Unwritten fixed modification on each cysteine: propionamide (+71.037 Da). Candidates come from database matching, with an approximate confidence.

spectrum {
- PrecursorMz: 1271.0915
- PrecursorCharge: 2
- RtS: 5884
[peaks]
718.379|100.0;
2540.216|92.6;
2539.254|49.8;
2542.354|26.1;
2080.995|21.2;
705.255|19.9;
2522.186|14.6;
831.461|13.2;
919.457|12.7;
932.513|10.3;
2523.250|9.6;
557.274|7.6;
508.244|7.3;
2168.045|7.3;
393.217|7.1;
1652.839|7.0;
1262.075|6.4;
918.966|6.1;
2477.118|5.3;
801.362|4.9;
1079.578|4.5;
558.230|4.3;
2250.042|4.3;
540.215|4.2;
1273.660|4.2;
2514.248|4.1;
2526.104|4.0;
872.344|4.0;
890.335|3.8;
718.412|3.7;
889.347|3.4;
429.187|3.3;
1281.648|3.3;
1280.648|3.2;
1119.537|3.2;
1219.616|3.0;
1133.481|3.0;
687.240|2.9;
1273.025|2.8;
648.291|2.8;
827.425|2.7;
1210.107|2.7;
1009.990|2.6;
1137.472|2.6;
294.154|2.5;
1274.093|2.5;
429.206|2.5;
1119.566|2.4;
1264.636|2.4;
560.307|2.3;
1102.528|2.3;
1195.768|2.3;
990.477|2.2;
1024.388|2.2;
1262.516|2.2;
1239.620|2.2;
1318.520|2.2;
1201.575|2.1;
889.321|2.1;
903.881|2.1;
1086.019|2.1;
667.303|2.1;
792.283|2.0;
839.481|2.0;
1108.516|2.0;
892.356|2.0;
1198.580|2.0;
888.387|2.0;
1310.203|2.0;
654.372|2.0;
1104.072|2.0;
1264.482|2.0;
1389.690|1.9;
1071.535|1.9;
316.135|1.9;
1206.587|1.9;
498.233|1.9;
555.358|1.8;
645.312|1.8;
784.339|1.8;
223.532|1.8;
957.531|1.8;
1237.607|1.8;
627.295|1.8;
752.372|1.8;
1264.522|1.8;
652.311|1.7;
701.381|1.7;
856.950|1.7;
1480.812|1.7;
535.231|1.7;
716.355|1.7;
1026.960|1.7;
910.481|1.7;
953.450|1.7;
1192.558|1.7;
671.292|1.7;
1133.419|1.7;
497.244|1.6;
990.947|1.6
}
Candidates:
#1 (-17.03)-QFDSPM(+15.99)PSPFQGGSFTLPLDVM(+15.99)K: 0.99
Mods: cyclisation to pyroglutamate on the N-terminus, oxidation on M6 and oxidation on M22
Precursor mass error: +3.2 ppm
Cleavages seen: 14 of 22
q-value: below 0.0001
Organism: Homo sapiens
Measured neutral mass: 2540.168 Da
Fragment annotation:
y3+ 393.217
y4+ 508.244
b5-H2O+ 540.215
internal PSPFQ 557.274
b5+ 558.230
b6-H2O+ 687.240
b6+ 705.255
y6+ 718.379
y7+ 831.461
b8+ 889.347
y17++ 918.966
y8+ 932.513
y9+ 1079.578
b10+ 1133.481
y11-NH3+ 1206.587
precursor-H2O++ 1262.075
y12+ 1280.648
y12+ isotope 1281.648
b12+ 1318.520
y15+ 1652.839
y19+ 2080.995
y20+ 2168.045

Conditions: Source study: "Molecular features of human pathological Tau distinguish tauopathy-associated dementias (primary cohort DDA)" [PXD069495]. The biological source of the sample is Homo sapiens. The sample: material: cerebral cortex; clinical group: chronic traumatic encephalopathy; extract: sarkosyl-insoluble fraction. Digestion: trypsin. Acquired on timsTOF Pro.